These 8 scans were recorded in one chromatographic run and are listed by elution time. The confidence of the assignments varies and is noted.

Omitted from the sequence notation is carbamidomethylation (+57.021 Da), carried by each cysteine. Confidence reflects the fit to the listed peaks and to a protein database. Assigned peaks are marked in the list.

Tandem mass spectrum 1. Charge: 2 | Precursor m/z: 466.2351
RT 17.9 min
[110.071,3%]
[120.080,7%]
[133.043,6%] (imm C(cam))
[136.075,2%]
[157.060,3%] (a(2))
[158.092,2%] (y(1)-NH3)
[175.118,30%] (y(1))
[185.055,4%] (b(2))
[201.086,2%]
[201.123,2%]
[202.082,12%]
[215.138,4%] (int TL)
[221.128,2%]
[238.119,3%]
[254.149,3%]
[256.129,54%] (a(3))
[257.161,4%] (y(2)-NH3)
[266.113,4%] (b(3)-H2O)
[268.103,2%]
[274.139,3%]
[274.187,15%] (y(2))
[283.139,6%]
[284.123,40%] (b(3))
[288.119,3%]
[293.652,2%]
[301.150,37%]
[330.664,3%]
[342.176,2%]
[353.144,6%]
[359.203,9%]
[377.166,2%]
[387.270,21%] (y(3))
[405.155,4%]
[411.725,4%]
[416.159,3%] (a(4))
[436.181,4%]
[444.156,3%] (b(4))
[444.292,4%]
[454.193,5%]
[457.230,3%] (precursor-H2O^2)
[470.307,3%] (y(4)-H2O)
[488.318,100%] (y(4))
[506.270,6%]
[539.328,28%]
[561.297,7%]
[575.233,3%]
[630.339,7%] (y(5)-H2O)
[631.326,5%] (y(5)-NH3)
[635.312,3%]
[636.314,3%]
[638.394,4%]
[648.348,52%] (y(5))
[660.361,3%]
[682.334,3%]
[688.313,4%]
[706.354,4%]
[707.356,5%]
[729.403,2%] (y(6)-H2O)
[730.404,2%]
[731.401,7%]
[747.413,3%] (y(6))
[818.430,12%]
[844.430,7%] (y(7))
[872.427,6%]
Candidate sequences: {"SN[-17.0265]VCTLVR": "moderate"}

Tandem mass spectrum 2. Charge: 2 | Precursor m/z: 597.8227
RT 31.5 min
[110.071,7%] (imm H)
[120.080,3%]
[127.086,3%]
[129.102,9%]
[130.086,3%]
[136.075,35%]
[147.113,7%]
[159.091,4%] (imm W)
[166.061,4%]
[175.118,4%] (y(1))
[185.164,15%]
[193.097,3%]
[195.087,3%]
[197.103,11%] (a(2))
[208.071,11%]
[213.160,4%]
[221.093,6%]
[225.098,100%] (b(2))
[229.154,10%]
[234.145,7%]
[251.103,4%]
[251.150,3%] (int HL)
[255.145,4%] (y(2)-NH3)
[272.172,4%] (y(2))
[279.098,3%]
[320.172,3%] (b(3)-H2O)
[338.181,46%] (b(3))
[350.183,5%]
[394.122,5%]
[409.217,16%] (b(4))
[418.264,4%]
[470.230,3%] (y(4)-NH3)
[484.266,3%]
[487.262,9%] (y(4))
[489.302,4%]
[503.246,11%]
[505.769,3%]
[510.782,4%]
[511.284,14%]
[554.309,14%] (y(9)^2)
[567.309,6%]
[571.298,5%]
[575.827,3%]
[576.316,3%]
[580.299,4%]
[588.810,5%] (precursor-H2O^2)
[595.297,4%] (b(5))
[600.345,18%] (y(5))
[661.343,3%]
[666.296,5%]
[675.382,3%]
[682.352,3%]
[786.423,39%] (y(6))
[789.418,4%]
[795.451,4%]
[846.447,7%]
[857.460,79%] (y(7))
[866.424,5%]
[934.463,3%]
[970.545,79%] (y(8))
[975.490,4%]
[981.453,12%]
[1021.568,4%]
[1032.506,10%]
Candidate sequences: {"SHLAWINTPR": "very strong"}
Modifications: none
Chemical formula: C54H83N17O14
Backbone bonds with an ion: 8 of 9
Source protein: Thioredoxin-dependent peroxide reductase, mitochondrial (PRDX3, P30048)
Peptide ends: one end was not made by the enzyme
Residues the ladder does not order: N7-T8

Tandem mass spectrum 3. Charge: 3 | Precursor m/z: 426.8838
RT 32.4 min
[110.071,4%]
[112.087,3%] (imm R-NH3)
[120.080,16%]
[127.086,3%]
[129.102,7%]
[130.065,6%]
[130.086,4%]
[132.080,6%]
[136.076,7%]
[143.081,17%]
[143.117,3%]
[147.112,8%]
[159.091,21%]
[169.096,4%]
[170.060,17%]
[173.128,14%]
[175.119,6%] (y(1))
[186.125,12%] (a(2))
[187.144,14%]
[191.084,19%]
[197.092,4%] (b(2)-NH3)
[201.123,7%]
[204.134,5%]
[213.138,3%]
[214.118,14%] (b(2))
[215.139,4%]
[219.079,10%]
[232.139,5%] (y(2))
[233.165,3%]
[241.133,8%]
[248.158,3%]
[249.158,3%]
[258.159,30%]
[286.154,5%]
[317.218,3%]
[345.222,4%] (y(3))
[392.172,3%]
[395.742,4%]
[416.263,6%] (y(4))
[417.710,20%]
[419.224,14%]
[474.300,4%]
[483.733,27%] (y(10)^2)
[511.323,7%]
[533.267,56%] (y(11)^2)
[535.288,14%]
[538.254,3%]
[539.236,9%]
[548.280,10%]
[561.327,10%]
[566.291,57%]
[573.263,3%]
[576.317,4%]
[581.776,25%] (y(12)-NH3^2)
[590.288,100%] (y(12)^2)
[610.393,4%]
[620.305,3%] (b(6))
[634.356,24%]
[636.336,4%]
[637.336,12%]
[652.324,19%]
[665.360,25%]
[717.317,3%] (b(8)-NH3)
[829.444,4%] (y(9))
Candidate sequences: {"VNVDAVGGEALGR plus a sodium ion in place of a proton (+21.982 Da), site not determined": "strong"}
Source protein: Hemoglobin subunit delta (HBD, P02042)

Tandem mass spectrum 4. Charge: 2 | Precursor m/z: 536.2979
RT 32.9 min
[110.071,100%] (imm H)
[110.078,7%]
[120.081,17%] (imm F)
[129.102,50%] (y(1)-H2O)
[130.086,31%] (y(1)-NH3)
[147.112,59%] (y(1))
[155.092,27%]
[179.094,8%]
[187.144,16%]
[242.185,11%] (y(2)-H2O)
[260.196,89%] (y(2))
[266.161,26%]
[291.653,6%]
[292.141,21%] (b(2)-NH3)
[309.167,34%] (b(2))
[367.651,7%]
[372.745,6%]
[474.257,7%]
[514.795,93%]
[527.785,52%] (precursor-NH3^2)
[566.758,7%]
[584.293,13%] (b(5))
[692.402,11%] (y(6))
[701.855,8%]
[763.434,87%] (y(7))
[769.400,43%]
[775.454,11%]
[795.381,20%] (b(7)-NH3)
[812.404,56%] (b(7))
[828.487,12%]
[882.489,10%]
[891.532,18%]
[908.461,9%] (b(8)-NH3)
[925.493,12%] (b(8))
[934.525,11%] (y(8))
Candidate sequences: {"HK[+43.0058]AGFLDLK": "moderate", "[+43.0058]-HKAGFLDLK": "very weak"}
Source protein: Talin-1 (TLN1, Q9Y490)

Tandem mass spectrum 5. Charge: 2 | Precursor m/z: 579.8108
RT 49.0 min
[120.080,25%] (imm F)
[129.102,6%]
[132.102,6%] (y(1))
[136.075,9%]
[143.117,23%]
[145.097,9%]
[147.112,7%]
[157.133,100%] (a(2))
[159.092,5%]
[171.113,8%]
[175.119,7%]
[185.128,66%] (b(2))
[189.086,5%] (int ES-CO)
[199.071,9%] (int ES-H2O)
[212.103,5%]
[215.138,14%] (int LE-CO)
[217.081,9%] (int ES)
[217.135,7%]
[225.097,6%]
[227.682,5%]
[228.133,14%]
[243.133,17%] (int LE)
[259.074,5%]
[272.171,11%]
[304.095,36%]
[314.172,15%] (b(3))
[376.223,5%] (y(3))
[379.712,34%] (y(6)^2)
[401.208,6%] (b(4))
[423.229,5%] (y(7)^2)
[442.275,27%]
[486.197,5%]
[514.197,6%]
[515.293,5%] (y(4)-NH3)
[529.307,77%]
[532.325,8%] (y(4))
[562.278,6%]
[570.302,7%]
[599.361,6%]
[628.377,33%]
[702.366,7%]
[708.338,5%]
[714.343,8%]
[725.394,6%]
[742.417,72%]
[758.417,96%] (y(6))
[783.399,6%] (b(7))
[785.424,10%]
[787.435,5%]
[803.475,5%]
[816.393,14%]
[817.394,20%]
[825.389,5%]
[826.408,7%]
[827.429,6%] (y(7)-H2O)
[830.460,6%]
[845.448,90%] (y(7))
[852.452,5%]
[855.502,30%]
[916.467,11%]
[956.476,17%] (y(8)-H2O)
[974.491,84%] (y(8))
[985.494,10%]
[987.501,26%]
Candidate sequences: {"ALESPERPFL": "very strong"}
Modifications: none
Chemical formula: C53H83N13O16
Backbone bonds with an ion: 6 of 9
Source protein: Phosphoglycerate kinase 1 (PGK1, P00558)
Peptide ends: one end was not made by the enzyme
Residues the ladder does not order: A1-L2, P5-E6, P8-F9

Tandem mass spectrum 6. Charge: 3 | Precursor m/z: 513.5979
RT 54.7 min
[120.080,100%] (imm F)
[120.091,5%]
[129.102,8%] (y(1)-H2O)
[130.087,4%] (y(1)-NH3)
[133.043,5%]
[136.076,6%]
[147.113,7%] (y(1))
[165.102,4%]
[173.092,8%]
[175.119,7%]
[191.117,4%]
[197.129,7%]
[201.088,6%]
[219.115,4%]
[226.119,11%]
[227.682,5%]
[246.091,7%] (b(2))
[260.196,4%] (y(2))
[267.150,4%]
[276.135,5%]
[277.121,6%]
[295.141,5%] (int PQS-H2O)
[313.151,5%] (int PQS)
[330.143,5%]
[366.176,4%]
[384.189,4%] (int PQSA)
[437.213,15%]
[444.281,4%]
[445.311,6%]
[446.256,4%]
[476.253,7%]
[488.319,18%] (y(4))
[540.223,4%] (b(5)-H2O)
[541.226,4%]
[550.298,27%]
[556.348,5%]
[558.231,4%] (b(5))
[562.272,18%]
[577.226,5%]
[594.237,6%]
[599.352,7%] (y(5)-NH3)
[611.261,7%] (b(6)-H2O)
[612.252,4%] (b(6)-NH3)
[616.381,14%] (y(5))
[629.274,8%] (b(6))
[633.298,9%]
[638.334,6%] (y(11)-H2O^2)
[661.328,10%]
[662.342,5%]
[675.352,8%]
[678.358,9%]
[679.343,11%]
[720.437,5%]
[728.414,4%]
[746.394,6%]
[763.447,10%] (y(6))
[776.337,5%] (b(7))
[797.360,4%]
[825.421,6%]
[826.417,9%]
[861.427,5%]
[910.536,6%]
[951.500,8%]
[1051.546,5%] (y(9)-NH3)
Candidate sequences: {"MNPQSAFFQGK[+43.0058]LK": "strong"}
Modifications: carbamylation on K11
Chemical formula: C69H107N19O19S
Backbone bonds with an ion: 8 of 12
Source protein: Sterol carrier protein 2 (SCP2, P22307)
Residues the ladder does not order: M1-N2, P3-S5, G10-K11

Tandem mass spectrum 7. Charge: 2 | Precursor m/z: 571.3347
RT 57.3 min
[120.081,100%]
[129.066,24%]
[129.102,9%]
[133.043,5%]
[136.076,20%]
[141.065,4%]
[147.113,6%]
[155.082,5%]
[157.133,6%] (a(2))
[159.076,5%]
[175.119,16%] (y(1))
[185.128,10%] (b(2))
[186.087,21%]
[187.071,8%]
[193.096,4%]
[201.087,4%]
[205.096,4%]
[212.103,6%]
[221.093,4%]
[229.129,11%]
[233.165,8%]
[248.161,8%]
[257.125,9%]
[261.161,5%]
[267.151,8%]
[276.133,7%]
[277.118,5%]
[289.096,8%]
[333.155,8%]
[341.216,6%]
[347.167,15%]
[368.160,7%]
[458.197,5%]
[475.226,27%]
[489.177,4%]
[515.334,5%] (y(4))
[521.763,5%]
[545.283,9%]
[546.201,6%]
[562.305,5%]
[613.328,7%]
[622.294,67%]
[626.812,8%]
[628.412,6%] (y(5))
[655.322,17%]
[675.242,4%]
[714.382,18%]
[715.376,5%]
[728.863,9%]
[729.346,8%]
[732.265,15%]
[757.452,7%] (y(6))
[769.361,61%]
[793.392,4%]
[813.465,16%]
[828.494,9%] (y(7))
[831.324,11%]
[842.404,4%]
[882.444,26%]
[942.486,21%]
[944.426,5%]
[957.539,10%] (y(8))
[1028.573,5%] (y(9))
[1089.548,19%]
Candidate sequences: {"LAEAELLNLR": "strong"}
Modifications: none
Chemical formula: C50H88N14O16
Backbone bonds with an ion: 7 of 9
Source protein: Transketolase (TKT, P29401)
Peptide ends: one end was not made by the enzyme
Residues the ladder does not order: L7-L9

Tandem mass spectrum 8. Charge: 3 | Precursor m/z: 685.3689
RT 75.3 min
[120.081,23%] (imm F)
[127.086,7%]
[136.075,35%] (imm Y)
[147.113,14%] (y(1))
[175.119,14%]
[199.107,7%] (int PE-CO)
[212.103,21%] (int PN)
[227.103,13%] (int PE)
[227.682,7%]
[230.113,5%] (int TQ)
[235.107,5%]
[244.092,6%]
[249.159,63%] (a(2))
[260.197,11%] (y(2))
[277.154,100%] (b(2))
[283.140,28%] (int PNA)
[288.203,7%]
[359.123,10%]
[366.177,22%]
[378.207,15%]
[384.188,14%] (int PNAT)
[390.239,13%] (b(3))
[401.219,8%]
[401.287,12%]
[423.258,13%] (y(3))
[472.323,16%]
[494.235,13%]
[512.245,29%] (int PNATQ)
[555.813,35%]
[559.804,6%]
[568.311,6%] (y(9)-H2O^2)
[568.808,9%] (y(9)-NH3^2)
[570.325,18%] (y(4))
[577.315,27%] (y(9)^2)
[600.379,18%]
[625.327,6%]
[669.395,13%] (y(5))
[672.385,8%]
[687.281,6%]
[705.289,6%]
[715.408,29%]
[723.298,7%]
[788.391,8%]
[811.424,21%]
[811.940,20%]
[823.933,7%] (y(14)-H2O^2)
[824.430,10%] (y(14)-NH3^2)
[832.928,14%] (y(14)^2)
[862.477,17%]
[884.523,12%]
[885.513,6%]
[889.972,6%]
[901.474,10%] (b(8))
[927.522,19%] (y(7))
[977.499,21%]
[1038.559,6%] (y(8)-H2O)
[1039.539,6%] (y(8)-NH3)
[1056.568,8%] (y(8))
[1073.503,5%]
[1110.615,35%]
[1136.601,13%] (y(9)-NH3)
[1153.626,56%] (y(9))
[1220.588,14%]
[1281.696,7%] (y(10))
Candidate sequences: {"YLIPNATQPESK[+43.0058]VFYLK": "strong"}
Modifications: carbamylation on K12
Chemical formula: C97H148N22O27
Backbone bonds with an ion: 11 of 16
Source protein: 14-3-3 protein beta/alpha (YWHAB, P31946)
Residues the ladder does not order: Y1-L2, P4-T7, S11-K12

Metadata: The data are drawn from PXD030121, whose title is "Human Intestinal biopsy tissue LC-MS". Sample from Homo sapiens. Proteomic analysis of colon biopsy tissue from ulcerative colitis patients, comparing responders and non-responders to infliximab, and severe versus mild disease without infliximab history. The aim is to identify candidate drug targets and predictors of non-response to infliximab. Peptides were produced with trypsin as the protease. Instrument used: Orbitrap Exploris 480. Fragmentation used: HCD.